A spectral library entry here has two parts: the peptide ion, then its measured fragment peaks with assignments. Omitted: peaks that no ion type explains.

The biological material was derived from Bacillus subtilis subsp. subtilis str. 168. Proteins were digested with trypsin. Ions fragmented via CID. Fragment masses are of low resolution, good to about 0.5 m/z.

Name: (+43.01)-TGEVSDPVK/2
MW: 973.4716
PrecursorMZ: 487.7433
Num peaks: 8
331.15 16 b3
430.31 34 b4
478.64 100 p-H2O++
517.29 23 b5
545.35 57 y5
644.43 50 y6
828.48 19 b8
830.54 20 y8
Estimated probability: 0.85

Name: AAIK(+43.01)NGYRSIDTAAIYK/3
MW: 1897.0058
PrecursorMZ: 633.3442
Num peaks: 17
493.87 33 b9-H2O++
502.83 18 b9++
550.44 38 b10-H2O++
559.47 14 b10++
569.29 13 y10++
586.08 84 y15+++
598.23 9 b6
609.79 10 y16+++
651.10 9 y11++
666.42 14 y6
679.45 28 y12++
736.47 87 y13++
781.40 100 y7
782.39 17 y7 iso1
822.10 65 y14++
878.58 53 y15++
981.62 9 y9
Estimated probability: 0.85